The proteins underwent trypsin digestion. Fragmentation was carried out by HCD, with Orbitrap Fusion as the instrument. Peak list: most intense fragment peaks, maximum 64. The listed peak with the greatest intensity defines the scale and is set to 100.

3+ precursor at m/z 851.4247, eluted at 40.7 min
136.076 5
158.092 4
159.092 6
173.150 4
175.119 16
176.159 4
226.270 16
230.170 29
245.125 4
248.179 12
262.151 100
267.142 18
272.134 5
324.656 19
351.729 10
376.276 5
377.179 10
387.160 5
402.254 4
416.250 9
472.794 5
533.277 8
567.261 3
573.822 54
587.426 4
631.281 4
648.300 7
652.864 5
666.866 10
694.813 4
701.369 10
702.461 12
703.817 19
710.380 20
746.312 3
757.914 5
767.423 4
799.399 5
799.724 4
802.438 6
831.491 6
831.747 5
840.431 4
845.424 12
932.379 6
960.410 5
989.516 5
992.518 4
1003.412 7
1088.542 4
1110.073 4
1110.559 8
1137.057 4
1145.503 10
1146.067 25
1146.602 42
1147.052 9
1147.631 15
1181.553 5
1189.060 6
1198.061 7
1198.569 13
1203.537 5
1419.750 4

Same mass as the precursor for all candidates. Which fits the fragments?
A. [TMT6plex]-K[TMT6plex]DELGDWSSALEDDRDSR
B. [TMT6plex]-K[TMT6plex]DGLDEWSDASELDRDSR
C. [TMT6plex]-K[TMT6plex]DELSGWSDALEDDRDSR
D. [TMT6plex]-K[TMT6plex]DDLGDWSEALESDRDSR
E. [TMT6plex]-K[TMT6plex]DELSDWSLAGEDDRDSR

E, namely [TMT6plex]-K[TMT6plex]DELSDWSLAGEDDRDSR. Series b and y, matched ions: 15 for A, 12 for B, 15 for C, 12 for D and 22 for E.

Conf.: 99%
Peak annotations:
| m/z | ion |
|---|---|
| 158.092 | y(1)-NH3 |
| 159.092 | imm(W) |
| 175.119 | y(1) |
| 230.170 | whole tag |
| 245.125 | y(2)-NH3 |
| 262.151 | y(2) |
| 267.142 | y(4)^2 |
| 272.134 | internal DR |
| 324.656 | y(5)^2 |
| 351.729 | b(2)^2 |
| 377.179 | y(3) |
| 387.160 | internal DDR |
| 416.250 | b(3)^2 |
| 472.794 | b(4)^2 |
| 533.277 | y(4) |
| 567.261 | y(10)^2 |
| 573.822 | b(6)^2 |
| 587.426 | b(1) |
| 631.281 | y(5)-NH3 |
| 648.300 | y(5) |
| 666.866 | b(7)^2 |
| 694.813 | y(12)-H2O^2 |
| 701.369 | b(8)-H2O^2 |
| 702.461 | b(2) |
| 703.817 | y(12)^2 |
| 710.380 | b(8)^2 |
| 746.312 | y(6)-NH3 |
| 757.914 | b(9)-H2O^2 |
| 802.438 | b(10)^2 |
| 831.491 | b(3) |
| 845.424 | parent-H2O^3 |
| 932.379 | y(8)-NH3 |
| 1003.412 | y(9)-NH3 |
| 1088.542 | b(15)^2 |
| 1137.057 | b(16)-H2O^2 |
| 1146.067 | b(16)^2 |
| 1419.750 | b(8) |